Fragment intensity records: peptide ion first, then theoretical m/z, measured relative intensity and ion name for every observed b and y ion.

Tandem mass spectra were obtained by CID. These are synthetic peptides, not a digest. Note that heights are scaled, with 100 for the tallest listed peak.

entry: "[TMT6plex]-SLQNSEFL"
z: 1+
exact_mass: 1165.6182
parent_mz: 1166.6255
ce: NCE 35
mz: [430.29,558.34,672.39,759.42,888.46,1035.53]
intensity: [16,28,34,28,100,38]
ann: ["b2","b3","b4","b5","b6","b7"]

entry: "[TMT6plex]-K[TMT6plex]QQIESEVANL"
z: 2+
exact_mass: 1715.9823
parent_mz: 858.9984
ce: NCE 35
mz: [543.34,586.86,587.43,651.38,700.91,715.49,736.43,793.45,843.55,956.63,1085.67,1172.70,1301.75,1400.81,1471.85]
intensity: [10,4,4,52,56,1,52,100,1,3,4,1,3,3,1]
ann: ["b5++","b6++","b1","b7++","b8++","b2","b9++","b10++","b3","b4","b5","b6","b7","b8","b9"]

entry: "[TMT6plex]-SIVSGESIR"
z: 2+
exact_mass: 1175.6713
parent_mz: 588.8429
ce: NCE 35
mz: [175.12,288.20,317.20,374.20,375.24,430.29,504.28,529.35,561.30,616.39,648.33,673.41,747.40,802.45,860.48,889.48,1002.57]
intensity: [35,12,42,1,73,41,8,62,24,27,39,14,44,100,47,75,54]
ann: ["y1","y2","b1","y7++","y3","b2","y4","b3","y5","b4","y6","b5","y7","b6","y8","b7","b8"]

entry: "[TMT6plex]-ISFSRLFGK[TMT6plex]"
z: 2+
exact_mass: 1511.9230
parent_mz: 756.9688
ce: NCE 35
mz: [343.25,376.28,430.29,433.30,542.33,569.33,577.35,580.37,585.85,664.39,693.45,820.49,849.55,933.57,936.58,1080.64,1083.65,1137.66,1170.68]
intensity: [14,8,3,4,3,100,2,6,2,2,10,4,1,2,2,3,2,3,11]
ann: ["b1","y1","b2","y2","y7++","b8++","b3","y3","y8++","b4","y4","b5","y5","b6","y6","b7","y7","b8","y8"]

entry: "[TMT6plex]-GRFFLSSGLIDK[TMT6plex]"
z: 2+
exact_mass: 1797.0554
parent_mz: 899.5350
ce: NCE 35
mz: [376.28,443.29,491.30,590.36,597.85,604.39,654.39,711.90,717.47,737.43,756.44,774.49,850.51,861.52,937.55,948.56,1024.58,1061.64,1081.60,1194.68,1208.71,1307.77,1355.78,1422.79]
intensity: [68,3,9,1,4,6,4,63,2,2,3,5,7,6,2,9,2,4,3,5,4,8,7,100]
ann: ["y1","b2","y2","b3","b9++","y3","b10++","b11++","y4","b4","y11++","y5","b5","y6","b6","y7","b7","y8","b8","b9","y9","b10","y10","b11"]

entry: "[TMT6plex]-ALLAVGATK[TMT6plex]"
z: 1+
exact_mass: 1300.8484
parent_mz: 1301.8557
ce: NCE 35
mz: [376.28,414.29,477.32,527.38,548.36,598.41,605.38,697.48,704.45,754.50,775.49,825.54,888.57,926.59,1001.66]
intensity: [9,25,25,52,17,100,72,89,49,60,50,63,31,52,50]
ann: ["y1","b2","y2","b3","y3","b4","y4","b5","y5","b6","y6","b7","y7","b8","y8"]

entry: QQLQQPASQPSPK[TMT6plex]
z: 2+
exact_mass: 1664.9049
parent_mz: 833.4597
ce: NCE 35
mz: [257.12,370.21,376.28,473.33,498.27,520.80,560.36,584.83,626.33,648.86,657.41,705.40,723.38,769.43,785.47,794.42,872.50,881.45,943.54,1009.51,1040.59,1168.65,1193.59,1296.71,1409.80]
intensity: [2,9,4,19,4,4,3,7,13,3,100,8,6,16,11,5,13,5,5,23,83,9,4,3,3]
ann: ["b2","b3","y1","y2","b4","y8++","y3","y9++","b5","y10++","y4","y11++","b6","y12++","y5","b7","y6","b8","y7","b9","y8","y9","b11","y10","y11"]

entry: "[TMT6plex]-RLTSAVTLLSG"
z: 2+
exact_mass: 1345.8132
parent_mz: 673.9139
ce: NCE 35
mz: [276.16,379.74,429.27,479.80,536.34,592.88,600.40,636.40,758.47,857.54,958.59,1071.67,1184.76]
intensity: [1,2,6,24,100,93,2,50,3,9,10,14,3]
ann: ["y3","b5++","b6++","b7++","b8++","b9++","b3","b10++","b5","b6","b7","b8","b9"]

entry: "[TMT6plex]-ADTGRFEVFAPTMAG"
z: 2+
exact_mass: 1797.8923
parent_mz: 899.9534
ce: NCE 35
mz: [278.12,301.21,416.23,476.22,503.76,517.28,547.25,553.30,574.30,613.31,626.83,641.82,662.35,692.34,694.32,710.87,730.40,749.85,761.40,793.39,826.92,862.44,877.47,1006.52,1105.58,1225.60,1252.65,1282.62,1323.69,1383.67,1498.70,1521.79]
intensity: [1,6,31,19,12,3,6,7,3,13,33,8,43,3,3,11,6,2,83,3,100,89,15,17,14,3,24,5,65,31,6,2]
ann: ["y3","b1","b2","y5","b7++","b3","y6","b8++","b4","y11++","b9++","y12++","b10++","y13++","y7","b11++","b5","y14++","b12++","y8","b13++","b14++","b6","b7","b8","y11","b9","y12","b10","y13","y14","b12"]

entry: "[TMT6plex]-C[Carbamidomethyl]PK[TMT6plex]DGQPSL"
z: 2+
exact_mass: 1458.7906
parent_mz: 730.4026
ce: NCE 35
mz: [316.19,390.20,444.25,480.27,508.78,535.81,572.81,621.34,664.86,959.54,1016.56,1070.60,1144.62]
intensity: [6,10,2,100,5,1,63,5,19,8,1,18,11]
ann: ["y3","b1","y4","b4++","b5++","y8++","b6++","b7++","b8++","b4","b5","y8","b6"]

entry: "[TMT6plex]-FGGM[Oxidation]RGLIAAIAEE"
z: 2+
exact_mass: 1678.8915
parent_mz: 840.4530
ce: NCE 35
mz: [574.83,610.34,666.89,702.41,766.93,794.42]
intensity: [18,45,73,82,100,9]
ann: ["b9++","b10++","b11++","b12++","b13++","b5"]

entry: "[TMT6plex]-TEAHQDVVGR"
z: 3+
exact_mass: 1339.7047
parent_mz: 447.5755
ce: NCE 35
mz: [166.11,175.12,215.64,232.14,273.16,331.22,334.68,337.19,398.71,405.71,430.28,441.23,456.22,460.26,505.76,531.30,545.30,555.29,583.80,668.36,673.36,796.42]
intensity: [1,8,1,11,2,12,28,4,32,11,34,100,22,37,6,28,35,5,8,20,31,1]
ann: ["y3++","y1","y4++","y2","y5++","b1","b4++","y6++","b5++","y7++","y4","y8++","b6++","b2","b7++","b3","y5","b8++","b9++","b4","y6","b5"]